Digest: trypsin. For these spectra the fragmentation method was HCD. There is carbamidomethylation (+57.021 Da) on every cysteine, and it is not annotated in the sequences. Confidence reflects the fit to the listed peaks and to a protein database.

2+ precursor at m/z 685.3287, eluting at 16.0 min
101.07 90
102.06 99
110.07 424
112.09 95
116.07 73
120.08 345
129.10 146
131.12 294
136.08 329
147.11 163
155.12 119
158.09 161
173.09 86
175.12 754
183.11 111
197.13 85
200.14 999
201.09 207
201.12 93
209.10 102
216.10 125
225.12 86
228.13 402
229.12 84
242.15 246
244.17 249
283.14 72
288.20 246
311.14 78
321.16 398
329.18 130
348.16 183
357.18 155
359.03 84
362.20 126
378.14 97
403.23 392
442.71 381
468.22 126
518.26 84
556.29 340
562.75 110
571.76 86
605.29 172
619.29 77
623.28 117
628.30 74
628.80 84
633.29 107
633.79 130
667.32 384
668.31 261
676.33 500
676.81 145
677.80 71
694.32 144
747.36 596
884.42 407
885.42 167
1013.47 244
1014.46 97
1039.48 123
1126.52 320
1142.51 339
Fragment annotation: 175.12 is y1, 403.23 is y3, 518.26 is y4, 605.29 is y5, 676.33 is y6, 747.36 is y7, 884.42 is y8, 442.71 is y8^2, 1013.47 is y9, 1142.51 is y10, 571.76 is y10^2, 628.30 is y11^2, 228.13 is b2, 357.18 is b3, 623.28 is b5, 694.32 is b6, 158.09 is y1-NH3, 562.75 is y10-H2O^2, 619.29 is y11-H2O^2, 200.14 is a2, 329.18 is a3, 676.81 is precursor-NH3^2, 201.12 is VE-CO internal, 209.10 is HA internal, 229.12 is VE internal, 102.06 is imm E, 110.07 is imm H, 112.09 is imm R-NH3, 628.80 is y11^2+i
Putative peptide: NIEEHAASDVER, strong, 90%
Mods: none
Elemental formula: C55H88N18O23
Mass error: +11.6 ppm
Matched intensity: 55%
Bond coverage: 10 of 11
Measured neutral mass: 1368.643 Da
Stretches of unproven order: V10-E11